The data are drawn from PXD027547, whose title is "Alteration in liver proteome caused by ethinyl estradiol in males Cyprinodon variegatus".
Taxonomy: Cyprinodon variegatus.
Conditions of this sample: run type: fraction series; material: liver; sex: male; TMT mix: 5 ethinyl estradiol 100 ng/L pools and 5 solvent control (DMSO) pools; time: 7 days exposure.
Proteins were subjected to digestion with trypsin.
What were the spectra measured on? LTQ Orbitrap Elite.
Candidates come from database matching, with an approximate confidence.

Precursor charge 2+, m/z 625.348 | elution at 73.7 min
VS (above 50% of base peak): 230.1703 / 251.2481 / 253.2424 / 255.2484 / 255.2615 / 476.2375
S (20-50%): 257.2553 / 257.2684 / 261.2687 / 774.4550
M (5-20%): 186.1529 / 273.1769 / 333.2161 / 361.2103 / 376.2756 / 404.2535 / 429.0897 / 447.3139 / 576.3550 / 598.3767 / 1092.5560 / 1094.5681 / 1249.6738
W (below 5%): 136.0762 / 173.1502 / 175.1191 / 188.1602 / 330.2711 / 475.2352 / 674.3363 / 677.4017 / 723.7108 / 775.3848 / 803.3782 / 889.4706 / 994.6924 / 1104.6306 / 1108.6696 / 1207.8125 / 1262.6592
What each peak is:
230.17	intact tag
333.22	a1
361.21	b1
376.28	y1
447.31	y2
476.24	b2
576.36	y3
674.34	b4
677.40	y4
774.46	y5
775.38	a5
803.38	b5
Top hit: (tmt)-MDPTEAK(tmt) - very strong
Modified residues: a TMT 6/10/11-plex tag on the N-terminus and a TMT 6/10/11-plex tag on K7 | Formula: C48[13C]8H94N10[15N]2O17S | Explained intensity: 29% | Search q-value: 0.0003 | Measured neutral mass: 1248.681 Da | Order not fixed by the main ion series: none